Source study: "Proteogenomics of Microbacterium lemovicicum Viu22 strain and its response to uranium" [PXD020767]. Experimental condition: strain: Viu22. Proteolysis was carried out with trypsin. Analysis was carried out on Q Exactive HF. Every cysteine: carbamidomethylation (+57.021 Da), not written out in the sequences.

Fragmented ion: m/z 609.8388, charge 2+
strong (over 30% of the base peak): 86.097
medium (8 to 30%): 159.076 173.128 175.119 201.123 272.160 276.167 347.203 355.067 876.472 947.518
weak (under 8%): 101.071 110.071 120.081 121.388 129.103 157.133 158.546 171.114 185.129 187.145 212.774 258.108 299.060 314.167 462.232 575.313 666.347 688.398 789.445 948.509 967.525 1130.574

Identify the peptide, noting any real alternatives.
TGIASTIIDATR
Confidence: confident, 99%
Runners-up: none found

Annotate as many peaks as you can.
86.097 -> imm. L/I | 157.133 -> int. IA-CO | 159.076 -> b2 | 171.114 -> int. GI | 175.119 -> y1 | 185.129 -> int. IA | 272.160 -> b3 | 276.167 -> y2 | 347.203 -> y3 | 462.232 -> y4 | 575.313 -> y5 | 688.398 -> y6 | 789.445 -> y7 | 876.472 -> y8 | 947.518 -> y9

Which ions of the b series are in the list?
b2 and b3.

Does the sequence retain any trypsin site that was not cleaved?
It has none.

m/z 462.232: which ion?
The ion at m/z 462.232 is y4, corresponding to the last 4 residues (DATR), charge 1+.

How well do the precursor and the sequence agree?
We calculate m/z 609.8381, so the error is +1.2 ppm.